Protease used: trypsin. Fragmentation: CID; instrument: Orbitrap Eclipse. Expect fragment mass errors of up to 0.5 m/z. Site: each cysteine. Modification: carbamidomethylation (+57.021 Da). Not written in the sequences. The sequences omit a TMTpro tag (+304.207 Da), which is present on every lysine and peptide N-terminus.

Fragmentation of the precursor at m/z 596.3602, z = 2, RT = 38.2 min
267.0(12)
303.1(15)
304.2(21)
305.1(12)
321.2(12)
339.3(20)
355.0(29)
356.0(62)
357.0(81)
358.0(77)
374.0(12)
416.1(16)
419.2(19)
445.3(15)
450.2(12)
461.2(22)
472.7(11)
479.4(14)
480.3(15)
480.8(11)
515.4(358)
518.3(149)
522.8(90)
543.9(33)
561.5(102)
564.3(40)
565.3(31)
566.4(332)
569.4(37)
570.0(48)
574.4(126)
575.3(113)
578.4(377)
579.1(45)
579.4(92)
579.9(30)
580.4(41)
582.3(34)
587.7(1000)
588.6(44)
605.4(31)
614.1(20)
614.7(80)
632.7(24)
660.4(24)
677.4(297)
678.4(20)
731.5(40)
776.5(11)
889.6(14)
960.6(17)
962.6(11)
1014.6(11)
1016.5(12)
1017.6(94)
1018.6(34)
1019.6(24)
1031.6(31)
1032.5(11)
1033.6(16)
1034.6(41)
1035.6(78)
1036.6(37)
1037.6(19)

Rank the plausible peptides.
RTDVIAGR
Confidence: fairly confident
Lower-ranked matches: RTDVLAGR, doubtful
Mass alone cannot separate the I and L versions.

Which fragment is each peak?
y5+ (515.4); y7+ (731.5); b1+ (461.2); b3+ (677.4); b7+ (1017.6); b3-NH3+ (660.4); p-H2O++ (587.7); b3+ isotope (678.4); b7+ isotope (1018.6)

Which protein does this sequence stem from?
Putative D-aminoacylase (KY5_5126c, A0A291QF86), residues 525 to 532 (shared; other genes: 1).

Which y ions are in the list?
y5 and y7.

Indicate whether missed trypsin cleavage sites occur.
Missed cleavages: 1; C-terminal to R1.